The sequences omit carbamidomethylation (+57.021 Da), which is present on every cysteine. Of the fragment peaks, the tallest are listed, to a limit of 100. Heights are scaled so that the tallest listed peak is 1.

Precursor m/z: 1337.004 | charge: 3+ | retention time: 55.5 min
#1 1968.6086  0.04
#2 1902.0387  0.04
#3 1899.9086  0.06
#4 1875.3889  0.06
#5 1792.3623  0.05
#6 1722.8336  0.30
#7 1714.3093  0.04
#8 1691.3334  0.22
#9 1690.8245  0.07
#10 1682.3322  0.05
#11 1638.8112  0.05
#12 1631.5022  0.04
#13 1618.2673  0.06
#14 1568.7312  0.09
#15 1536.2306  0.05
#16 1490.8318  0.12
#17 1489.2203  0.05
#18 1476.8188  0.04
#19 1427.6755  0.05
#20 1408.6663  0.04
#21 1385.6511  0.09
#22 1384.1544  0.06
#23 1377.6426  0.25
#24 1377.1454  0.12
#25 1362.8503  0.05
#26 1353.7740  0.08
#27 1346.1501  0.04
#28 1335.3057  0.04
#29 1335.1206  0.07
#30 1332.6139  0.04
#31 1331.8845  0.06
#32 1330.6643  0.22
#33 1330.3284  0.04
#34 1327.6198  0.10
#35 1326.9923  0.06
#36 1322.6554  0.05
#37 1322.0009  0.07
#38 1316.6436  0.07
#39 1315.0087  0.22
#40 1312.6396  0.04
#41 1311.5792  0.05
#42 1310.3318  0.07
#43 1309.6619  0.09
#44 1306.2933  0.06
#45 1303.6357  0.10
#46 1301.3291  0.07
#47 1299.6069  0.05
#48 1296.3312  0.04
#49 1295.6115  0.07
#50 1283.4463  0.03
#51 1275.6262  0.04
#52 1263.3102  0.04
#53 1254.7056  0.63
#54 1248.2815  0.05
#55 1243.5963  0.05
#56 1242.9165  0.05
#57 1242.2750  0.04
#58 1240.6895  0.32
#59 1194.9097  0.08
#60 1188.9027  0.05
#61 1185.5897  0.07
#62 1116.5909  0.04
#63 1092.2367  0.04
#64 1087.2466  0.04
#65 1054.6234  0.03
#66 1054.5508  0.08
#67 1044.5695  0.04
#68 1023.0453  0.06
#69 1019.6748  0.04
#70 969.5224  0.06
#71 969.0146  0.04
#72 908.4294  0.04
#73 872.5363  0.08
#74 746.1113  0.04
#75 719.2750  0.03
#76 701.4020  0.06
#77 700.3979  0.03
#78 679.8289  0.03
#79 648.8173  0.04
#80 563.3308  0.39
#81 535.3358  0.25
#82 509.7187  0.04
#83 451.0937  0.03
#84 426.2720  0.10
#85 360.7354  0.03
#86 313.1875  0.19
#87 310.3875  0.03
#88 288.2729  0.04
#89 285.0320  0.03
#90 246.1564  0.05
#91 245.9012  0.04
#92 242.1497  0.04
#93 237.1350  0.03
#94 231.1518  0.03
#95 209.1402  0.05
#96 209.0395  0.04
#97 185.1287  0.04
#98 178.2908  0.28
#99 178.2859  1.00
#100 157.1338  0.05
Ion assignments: 246.1564 y2 +AR; 1240.6895 y11; 1476.8188 y13 +HV; 1792.3623 y32++; 1275.6262 y34+++ +QL; 185.1287 b2 +AI; 313.1875 b3 +Q; 426.2720 b4 +L; 563.3308 b5 +H; 872.5363 b8 +PLV; 1899.9086 b17; 1327.6198 y24-H2O++; 157.1338 a2; 535.3358 a5
Matches:
- AIQLHPLVCAAYNADFDGDQM[Dioxidation]AVHVPLTLEAQLEAR (low)
Precursor neutral mass: 4007.990 Da

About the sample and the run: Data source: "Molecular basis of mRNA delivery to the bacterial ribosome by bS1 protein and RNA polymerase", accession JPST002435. Sample: Escherichia coli. Experimental condition: fraction: peptide SEC fraction 5. Enzyme: trypsin. How were the spectra acquired? On Orbitrap Fusion Lumos, using HCD.